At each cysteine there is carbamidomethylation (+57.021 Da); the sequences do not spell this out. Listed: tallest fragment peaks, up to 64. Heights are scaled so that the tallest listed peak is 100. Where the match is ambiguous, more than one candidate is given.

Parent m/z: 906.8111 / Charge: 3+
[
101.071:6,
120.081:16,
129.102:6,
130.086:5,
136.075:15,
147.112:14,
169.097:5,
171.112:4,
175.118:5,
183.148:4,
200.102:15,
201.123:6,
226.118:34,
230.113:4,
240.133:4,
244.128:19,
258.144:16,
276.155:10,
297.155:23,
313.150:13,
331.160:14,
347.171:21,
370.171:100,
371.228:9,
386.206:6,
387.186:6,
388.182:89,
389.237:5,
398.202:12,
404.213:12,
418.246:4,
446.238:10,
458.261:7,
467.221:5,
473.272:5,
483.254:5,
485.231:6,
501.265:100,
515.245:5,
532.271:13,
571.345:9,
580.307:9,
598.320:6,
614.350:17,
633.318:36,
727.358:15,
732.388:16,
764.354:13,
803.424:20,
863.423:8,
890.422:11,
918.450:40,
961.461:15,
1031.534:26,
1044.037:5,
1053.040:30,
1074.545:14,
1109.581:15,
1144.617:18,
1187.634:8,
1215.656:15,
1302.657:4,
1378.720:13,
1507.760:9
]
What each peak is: 101.071 [immonium Q], 129.102 [y1-H2O], 130.086 [y1-NH3], 136.075 [immonium Y], 147.112 [y1], 169.097 [int. PA], 171.112 [int. GL], 200.102 [int. AQ], 201.123 [int. LS], 226.118 [b2-H2O], 230.113 [int. QT], 244.128 [b2], 258.144 [y2-H2O], 276.155 [y2], 297.155 [int. PAQ], 313.150 [b3-H2O], 331.160 [b3], 370.171 [b4-H2O], 371.228 [int. LSGL], 386.206 [y3-H2O], 387.186 [y3-NH3], 388.182 [b4], 398.202 [int. PAQT], 404.213 [y3], 473.272 [a5], 483.254 [b5-H2O], 485.231 [int. PAQTS], 501.265 [b5], 515.245 [y4-NH3], 532.271 [y4], 598.320 [int. PAQTSL], 614.350 [b6], 633.318 [y5], 732.388 [y6], 803.424 [y7], 918.450 [y8], 1031.534 [y9], 1044.037 [y19-H2O^2+], 1053.040 [y19^2+], 1109.581 [y20^2+], 1144.617 [y10], 1215.656 [y11], 1378.720 [y12], 1507.760 [y13]
Best match: (+43.01)-SLSGLLPAQTSLEYALLDAVTQQEK
How sure: 0.99
Formula: C119H196N30O42 | Calculated mass: 2717.4123 Da | Cleavages seen: 18 of 24 | From protein: NHL repeat-containing protein 2 (NHLRC2, Q8NBF2) | Protein positions: 10-34 | Protein's organism: Homo sapiens | Residues the ladder does not order: S1-L2, P7-L12

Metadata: Taxonomy: Homo sapiens. Cleavage enzyme: trypsin. Fragmentation mode: HCD.